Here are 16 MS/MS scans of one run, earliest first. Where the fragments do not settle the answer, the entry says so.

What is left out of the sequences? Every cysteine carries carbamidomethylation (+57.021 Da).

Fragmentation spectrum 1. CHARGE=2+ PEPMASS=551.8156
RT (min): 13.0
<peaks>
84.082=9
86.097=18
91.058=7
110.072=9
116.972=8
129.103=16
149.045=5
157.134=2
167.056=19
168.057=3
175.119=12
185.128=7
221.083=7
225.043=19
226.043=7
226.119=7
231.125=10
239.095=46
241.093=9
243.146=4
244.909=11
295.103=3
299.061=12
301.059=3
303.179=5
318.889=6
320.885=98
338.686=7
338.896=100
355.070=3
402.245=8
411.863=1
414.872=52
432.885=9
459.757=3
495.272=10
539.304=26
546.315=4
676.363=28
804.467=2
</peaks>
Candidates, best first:
1) IANKHHVQR (confident, 99%)
Elemental formula: C47H79N19O12
Theoretical neutral mass: 1101.6156 Da
Error: +1.0 ppm
Share of listed intensity explained: 25%
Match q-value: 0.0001
Identified fragments:
y1 175.119
y2 303.179
y3 402.245
y4 539.304
y5 676.363
y5(2+) 338.686
y6 804.467
y7(2+) 459.757
y8(2+) 495.272
b2 185.128
b5-H2O 546.315
a2 157.134
immonium K-NH3 84.082
immonium L/I 86.097
immonium H 110.072

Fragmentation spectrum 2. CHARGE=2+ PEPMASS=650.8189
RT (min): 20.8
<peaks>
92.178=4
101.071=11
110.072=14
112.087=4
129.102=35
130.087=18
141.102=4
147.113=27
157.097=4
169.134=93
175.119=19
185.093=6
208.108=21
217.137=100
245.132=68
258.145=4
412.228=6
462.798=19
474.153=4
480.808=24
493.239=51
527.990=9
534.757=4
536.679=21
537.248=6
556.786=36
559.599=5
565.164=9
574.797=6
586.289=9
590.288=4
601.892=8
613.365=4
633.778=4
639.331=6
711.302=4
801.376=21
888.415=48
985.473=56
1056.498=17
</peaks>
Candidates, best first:
1) LMAPSSQSSHQK (confident, 99%)
Elemental formula: C53H89N17O19S
Theoretical neutral mass: 1299.6241 Da
Error: -0.7 ppm
Share of listed intensity explained: 61%
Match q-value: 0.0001
Identified fragments:
y1 147.113
y3 412.228
y5 586.289
y7 801.376
y8 888.415
y9 985.473
y9(2+) 493.239
y10 1056.498
b2 245.132
y1-H2O 129.102
y1-NH3 130.087
y2-NH3 258.145
a2 217.137
int PS-CO 157.097
int PS 185.093
immonium Q 101.071
immonium H 110.072

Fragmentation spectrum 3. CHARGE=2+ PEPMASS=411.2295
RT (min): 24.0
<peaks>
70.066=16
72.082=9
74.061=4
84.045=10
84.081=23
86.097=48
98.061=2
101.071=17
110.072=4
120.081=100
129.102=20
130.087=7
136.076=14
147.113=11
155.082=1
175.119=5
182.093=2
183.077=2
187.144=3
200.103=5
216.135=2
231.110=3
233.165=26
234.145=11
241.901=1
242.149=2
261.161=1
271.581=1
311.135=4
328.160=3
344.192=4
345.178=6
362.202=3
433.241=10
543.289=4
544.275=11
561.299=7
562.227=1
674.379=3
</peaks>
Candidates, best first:
1) FLQAQSK (confident, 99%)
Elemental formula: C37H60N10O11
Theoretical neutral mass: 820.4443 Da
Error: +0.2 ppm
Share of listed intensity explained: 82%
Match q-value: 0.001
Identified fragments:
y1 147.113
y2 234.145
y3 362.202
y4 433.241
y5 561.299
y6 674.379
b2 261.161
y1-H2O 129.102
y1-NH3 130.087
y2-H2O 216.135
y3-H2O 344.192
y3-NH3 345.178
y5-H2O 543.289
y5-NH3 544.275
a2 233.165
int QA 200.103
int LQ 242.149
int QAQ 328.160
immonium Q-NH3 84.045
immonium K-NH3 84.081
immonium L/I 86.097
immonium Q 101.071
immonium F 120.081

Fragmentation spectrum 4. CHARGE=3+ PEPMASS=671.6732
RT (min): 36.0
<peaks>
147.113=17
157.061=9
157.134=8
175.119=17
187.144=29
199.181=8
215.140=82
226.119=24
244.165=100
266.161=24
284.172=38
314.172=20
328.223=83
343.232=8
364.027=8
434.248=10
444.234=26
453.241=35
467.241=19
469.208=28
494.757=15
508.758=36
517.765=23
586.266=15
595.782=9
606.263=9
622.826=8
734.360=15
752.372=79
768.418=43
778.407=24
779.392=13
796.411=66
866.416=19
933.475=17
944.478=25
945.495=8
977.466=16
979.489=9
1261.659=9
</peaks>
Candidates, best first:
1) EWNRPLHTLNPQQDHK (confident, 99%)
Elemental formula: C88H133N29O26
Theoretical neutral mass: 2011.9977 Da
Error: +0.1 ppm
Share of listed intensity explained: 48%
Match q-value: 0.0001
Identified fragments:
y1 147.113
y2 284.172
y6 752.372
y7 866.416
y8 979.489
b4 586.266
b6 796.411
b7 933.475
b7(2+) 467.241
b8(2+) 517.765
b10 1261.659
y2-H2O 266.161
y6-H2O 734.360
b6-H2O 778.407
b6-NH3 779.392
b8-H2O(2+) 508.758
a6 768.418
int PQQD 469.208
int PQQDH 606.263

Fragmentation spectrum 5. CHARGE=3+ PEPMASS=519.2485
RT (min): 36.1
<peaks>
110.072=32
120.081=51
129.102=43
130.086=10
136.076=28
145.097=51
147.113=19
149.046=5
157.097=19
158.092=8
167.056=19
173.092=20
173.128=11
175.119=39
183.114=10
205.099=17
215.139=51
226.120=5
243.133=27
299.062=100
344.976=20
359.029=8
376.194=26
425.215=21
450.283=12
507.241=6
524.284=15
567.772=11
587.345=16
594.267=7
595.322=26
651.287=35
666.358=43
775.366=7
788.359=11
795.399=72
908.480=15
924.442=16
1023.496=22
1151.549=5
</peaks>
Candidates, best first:
1) TATMQDSSFHFRK (confident, 99%)
Elemental formula: C67H102N20O21S
Theoretical neutral mass: 1554.7249 Da
Error: -0.8 ppm
Share of listed intensity explained: 32%
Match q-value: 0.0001
Identified fragments:
y1 147.113
y3 450.283
y4 587.345
y7 908.480
y8 1023.496
y9 1151.549
b2 173.092
y1-H2O 129.102
y1-NH3 130.086
y9-NH3(2+) 567.772
a2 145.097
immonium H 110.072
immonium F 120.081

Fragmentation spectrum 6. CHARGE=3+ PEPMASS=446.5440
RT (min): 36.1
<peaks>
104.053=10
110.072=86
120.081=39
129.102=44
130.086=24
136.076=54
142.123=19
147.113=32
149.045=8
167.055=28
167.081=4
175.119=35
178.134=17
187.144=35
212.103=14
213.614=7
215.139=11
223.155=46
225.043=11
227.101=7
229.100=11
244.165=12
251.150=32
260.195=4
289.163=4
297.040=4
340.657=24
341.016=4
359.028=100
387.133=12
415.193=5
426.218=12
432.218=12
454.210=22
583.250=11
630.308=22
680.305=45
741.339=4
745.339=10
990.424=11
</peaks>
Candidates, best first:
1) HLPNMDGFHNR (confident, 99%)
Elemental formula: C57H84N20O16S
Theoretical neutral mass: 1336.6095 Da
Error: +0.5 ppm
Share of listed intensity explained: 35%
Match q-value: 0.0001
Identified fragments:
y1 175.119
y2 289.163
y3 426.218
y3(2+) 213.614
y5 630.308
y6 745.339
y8 990.424
b2 251.150
a2 223.155
immonium M 104.053
immonium H 110.072
immonium F 120.081

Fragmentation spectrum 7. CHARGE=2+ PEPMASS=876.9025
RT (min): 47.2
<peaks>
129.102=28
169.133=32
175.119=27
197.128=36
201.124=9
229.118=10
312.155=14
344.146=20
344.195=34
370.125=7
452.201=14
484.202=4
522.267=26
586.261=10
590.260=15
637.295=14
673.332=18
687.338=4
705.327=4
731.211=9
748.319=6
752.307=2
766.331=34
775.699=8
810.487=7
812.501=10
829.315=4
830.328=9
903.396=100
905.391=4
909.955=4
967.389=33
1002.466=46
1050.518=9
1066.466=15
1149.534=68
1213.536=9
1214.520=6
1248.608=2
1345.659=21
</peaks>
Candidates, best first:
1) VEDPVFVHEDTYM[+15.9949]R (confident, 99%)
Elemental formula: C77H113N19O26S
Theoretical neutral mass: 1751.7825 Da
Error: +4.5 ppm
Share of listed intensity explained: 70%
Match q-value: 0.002
Identified fragments:
y1 175.119
y4 586.261
y6 830.328
y7 967.389
y7(2+) 484.202
y8 1066.466
y9 1213.536
y11(2+) 705.327
b2 229.118
b3 344.146
b6 687.338
y4-CH4SO 522.267
y5-CH4SO 637.295
y7-CH4SO 903.396
y7-CH4SO(2+) 452.201
y8-CH4SO 1002.466
y10-CH4SO 1248.608
y11-CH4SO 1345.659
y11-CH4SO(2+) 673.332
b10-H2O 1149.534
a2 201.124
int DPV 312.155
int PVF 344.195

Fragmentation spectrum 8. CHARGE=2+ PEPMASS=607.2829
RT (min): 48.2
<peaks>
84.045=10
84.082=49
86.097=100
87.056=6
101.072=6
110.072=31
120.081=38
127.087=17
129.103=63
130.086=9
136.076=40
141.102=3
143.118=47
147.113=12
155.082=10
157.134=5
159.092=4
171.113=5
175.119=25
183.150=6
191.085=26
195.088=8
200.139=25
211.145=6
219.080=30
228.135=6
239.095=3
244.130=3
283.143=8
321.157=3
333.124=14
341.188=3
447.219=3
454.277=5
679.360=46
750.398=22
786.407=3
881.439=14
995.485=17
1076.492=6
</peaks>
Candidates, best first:
1) M[+15.9949]ANMAPIMYR (confident, 99%)
Elemental formula: C51H84N14O14S3
Theoretical neutral mass: 1212.5454 Da
Error: +4.8 ppm
Share of listed intensity explained: 49%
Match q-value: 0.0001
Identified fragments:
y1 175.119
y5 679.360
y6 750.398
y7 881.439
y8 995.485
b2 219.080
b3 333.124
y2-NH3 321.157
b2-CH4SO 155.082
a2 191.085
int PI-CO 183.150
int PI 211.145
immonium L/I 86.097
immonium N 87.056
immonium Y 136.076

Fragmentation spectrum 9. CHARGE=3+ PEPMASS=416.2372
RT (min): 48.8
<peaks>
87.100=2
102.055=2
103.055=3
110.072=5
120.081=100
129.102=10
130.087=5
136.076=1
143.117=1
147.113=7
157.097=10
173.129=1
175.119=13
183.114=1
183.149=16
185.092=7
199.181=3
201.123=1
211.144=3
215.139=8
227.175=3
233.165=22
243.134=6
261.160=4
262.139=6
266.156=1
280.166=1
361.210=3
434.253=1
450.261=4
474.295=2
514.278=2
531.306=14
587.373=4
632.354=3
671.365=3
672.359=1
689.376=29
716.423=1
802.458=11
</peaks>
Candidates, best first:
1) FLSPIGTPMKR (confident, 99%)
Elemental formula: C57H95N15O14S
Theoretical neutral mass: 1245.6904 Da
Error: -0.5 ppm
Share of listed intensity explained: 76%
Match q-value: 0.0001
Identified fragments:
y1 175.119
y3 434.253
y4 531.306
y4(2+) 266.156
y5 632.354
y6 689.376
y7 802.458
y8(2+) 450.261
b2 261.160
y4-NH3 514.278
y6-H2O 671.365
a2 233.165
int SP-CO 157.097
int LS-CO 173.129
int LS-H2O 183.114
int PI-CO 183.149
int SP 185.092
int LS 201.123
int PI 211.144
immonium F 120.081
Another precursor seems to contribute: LELLVDK, charge 2, m/z 415.25; its peaks: y1 147.113, b2 243.134, y2 262.139, y3 361.210, y4 474.295, y5 587.373, y6 716.423

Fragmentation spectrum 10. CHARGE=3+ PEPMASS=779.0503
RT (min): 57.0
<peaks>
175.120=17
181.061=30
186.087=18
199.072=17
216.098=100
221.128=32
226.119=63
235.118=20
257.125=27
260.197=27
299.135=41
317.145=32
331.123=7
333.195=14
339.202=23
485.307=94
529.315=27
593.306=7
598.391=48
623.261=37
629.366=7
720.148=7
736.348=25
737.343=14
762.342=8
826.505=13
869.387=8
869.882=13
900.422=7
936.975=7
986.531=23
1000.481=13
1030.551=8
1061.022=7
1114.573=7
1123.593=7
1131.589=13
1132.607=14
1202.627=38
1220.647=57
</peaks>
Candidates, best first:
1) SQTFSGDKTYPHCLDLPQLK (probable, 90%)
Elemental formula: C103H159N27O33S
Theoretical neutral mass: 2334.1314 Da
Error: -1.0 ppm
Share of listed intensity explained: 70%
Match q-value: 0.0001
Identified fragments:
y2 260.197
y4 485.307
y5 598.391
y7 826.505
y8 986.531
y9 1123.593
y10 1220.647
b2 216.098
b3 317.145
b15(2+) 869.387
y10-H2O 1202.627
b2-NH3 199.072
b3-H2O 299.135
int PQ 226.119
int PH 235.118
int LPQ 339.202
int PHCLD 623.261
int PHCLDL 736.348
b15(2+)+i 869.882

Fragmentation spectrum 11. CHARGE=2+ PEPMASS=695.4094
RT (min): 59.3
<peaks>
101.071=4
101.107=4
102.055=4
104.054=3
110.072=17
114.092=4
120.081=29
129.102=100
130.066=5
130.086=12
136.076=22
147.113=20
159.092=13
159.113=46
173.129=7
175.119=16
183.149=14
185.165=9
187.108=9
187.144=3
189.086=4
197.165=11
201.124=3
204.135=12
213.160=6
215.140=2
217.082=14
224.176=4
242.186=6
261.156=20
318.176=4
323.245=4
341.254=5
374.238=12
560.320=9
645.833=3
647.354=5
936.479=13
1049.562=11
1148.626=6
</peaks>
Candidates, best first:
1) KLVLSTTSWLGGK (confident, 99%)
Elemental formula: C64H108N16O18
Theoretical neutral mass: 1388.8028 Da
Error: +1.1 ppm
Share of listed intensity explained: 54%
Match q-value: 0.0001
Identified fragments:
y1 147.113
y2 204.135
y3 261.156
y4 374.238
y5 560.320
y6 647.354
y9 936.479
y10 1049.562
y11 1148.626
b2 242.186
b3 341.254
y1-H2O 129.102
y1-NH3 130.086
y2-NH3 187.108
b2-H2O 224.176
b3-H2O 323.245
a1 101.107
immonium W 159.092

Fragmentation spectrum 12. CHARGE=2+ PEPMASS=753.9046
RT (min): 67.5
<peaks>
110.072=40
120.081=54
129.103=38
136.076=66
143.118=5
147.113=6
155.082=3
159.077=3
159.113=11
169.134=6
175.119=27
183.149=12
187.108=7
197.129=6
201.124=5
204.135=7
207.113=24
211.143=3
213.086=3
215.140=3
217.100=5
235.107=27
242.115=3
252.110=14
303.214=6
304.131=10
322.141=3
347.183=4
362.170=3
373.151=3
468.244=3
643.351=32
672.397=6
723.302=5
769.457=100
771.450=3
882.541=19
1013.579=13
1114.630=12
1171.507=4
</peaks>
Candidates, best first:
1) YASATMLPPSILSR (confident, 99%)
Elemental formula: C67H111N17O20S
Theoretical neutral mass: 1505.7912 Da
Error: +2.3 ppm
Share of listed intensity explained: 55%
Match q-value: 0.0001
Identified fragments:
y1 175.119
y6 672.397
y7 769.457
y8 882.541
y9 1013.579
y10 1114.630
b2 235.107
b3 322.141
b2-H2O 217.100
b3-H2O 304.131
a2 207.113
int AS 159.077
int LP-CO 183.149
int SI 201.124
int LP 211.143
immonium Y 136.076

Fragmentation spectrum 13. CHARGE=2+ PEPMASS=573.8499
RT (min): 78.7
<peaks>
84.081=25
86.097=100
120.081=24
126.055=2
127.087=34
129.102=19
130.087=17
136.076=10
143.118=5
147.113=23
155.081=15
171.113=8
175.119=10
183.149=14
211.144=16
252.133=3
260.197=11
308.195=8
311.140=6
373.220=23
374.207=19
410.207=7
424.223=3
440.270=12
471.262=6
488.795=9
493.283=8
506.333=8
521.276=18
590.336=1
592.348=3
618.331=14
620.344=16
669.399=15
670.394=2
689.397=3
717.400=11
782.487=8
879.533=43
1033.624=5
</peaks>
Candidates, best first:
1) IGPPLYFVLK (confident, 99%)
Elemental formula: C59H91N11O12
Theoretical neutral mass: 1145.6849 Da
Error: +0.3 ppm
Share of listed intensity explained: 91%
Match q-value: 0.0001
Identified fragments:
y1 147.113
y2 260.197
y4 506.333
y5 669.399
y6 782.487
y7 879.533
y7(2+) 440.270
y8(2+) 488.795
y9 1033.624
b2 171.113
y1-H2O 129.102
y1-NH3 130.087
a2 143.118
int GP-CO 127.087
int GP 155.081
int PL-CO 183.149
int PL 211.144
int GPP 252.133
int PPL 308.195
int YF 311.140
int PLY 374.207
int YFV 410.207
int LYF 424.223
int PPLY 471.262
int PLYF 521.276
int PPLYF 618.331
int PLYFV 620.344
int PPLYFV 717.400
immonium K-NH3 84.081
immonium L/I 86.097
immonium F 120.081
immonium Y 136.076

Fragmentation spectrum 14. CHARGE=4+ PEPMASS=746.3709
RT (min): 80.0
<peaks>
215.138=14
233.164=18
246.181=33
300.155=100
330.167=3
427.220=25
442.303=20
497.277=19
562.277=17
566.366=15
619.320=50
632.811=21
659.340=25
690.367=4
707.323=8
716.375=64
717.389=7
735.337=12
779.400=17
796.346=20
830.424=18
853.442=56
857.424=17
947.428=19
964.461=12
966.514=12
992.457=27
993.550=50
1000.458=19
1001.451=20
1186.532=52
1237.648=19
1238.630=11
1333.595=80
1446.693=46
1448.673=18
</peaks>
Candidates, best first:
1) DALLFWNMRPDASLDPSSLHGGCPVVK (probable, 90%)
Elemental formula: C132H204N36O39S2
Theoretical neutral mass: 2981.4528 Da
Error: +0.6 ppm
Share of listed intensity explained: 45%
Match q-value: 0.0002
Identified fragments:
y2 246.181
y4 442.303
y7 716.375
y8 853.442
y8(2+) 427.220
y9 966.514
y12 1237.648
y12(2+) 619.320
y23(3+) 857.424
b3 300.155
y11-NH3(2+) 562.277
b18-NH3(2+) 1000.458

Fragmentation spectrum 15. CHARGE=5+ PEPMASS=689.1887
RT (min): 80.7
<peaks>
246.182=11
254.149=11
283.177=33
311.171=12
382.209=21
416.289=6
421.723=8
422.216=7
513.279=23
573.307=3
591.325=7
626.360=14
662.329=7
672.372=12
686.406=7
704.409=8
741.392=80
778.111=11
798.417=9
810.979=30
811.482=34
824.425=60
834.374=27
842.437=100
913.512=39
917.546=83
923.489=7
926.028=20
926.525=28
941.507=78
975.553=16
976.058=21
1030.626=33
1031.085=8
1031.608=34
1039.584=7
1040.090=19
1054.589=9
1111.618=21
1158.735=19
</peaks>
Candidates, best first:
1) LRNELDTVLGPGVQVTEPDLHKLPYLQAVVK (possible, 50%)
2) LRNEIDTVLGPGVQVTEPDLHKLPYLQAVVK (possible, 50%)
Identified fragments under the best match:
y2 246.182
y4 416.289
y8 917.546
y9 1030.626
y10 1158.735
y14(2+) 810.979
y16(2+) 926.028
y17(2+) 975.553
y18(2+) 1039.584
b4 513.279
b5 626.360
b6 741.392
b7 842.437
b7(2+) 421.723
b8 941.507
b9 1054.589
b10 1111.618
y18-NH3(2+) 1031.085
b7-H2O 824.425
b8-H2O 923.489
a8 913.512
int PGV 254.149
int GPGV 311.171
int PGVQ 382.209
int PYLQA 573.307
int PDLHK 591.325
int PYLQAV 672.372
int PDLHKL 704.409
y14(2+)+i 811.482
y16(2+)+i 926.525
y17(2+)+i 976.058

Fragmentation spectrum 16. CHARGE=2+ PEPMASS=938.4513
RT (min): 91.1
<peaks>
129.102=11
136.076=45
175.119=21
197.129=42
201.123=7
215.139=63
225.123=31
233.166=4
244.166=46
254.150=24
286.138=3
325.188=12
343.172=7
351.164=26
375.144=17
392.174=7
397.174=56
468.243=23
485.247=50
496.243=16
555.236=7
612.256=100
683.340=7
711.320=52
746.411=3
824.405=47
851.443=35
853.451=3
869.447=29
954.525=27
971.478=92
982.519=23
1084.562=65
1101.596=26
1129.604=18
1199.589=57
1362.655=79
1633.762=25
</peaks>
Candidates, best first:
1) EIGDVYDIFLVGYCGR (confident, 99%)
Elemental formula: C85H126N20O26S
Theoretical neutral mass: 1874.8873 Da
Error: +0.4 ppm
Share of listed intensity explained: 65%
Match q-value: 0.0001
Identified fragments:
y1 175.119
y3 392.174
y4 555.236
y5 612.256
y6 711.320
y7 824.405
y8 971.478
y9 1084.562
y10 1199.589
y11 1362.655
y14 1633.762
y3-NH3 375.144
b2-H2O 225.123
b4-H2O 397.174
b5-H2O 496.243
a2 215.139
int IGD 286.138
immonium Y 136.076

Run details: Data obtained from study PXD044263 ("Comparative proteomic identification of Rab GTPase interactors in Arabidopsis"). This one is from Arabidopsis thaliana. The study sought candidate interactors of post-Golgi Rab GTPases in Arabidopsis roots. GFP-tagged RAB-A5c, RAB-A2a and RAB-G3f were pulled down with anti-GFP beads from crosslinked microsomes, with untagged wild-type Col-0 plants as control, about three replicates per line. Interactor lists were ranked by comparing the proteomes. Experimental condition: strain: Col-0; material: roots; treatment: naphthyl acetic acid; dose: 5 µM; time: 3 days after treatment (17 days growth); medium: 0.3x Murashige and Skoog, 1% sucrose, liquid; extract: anti-GFP co-immunoprecipitation of crosslinked microsomes. Cleaved with trypsin. Which instrument? Q Exactive.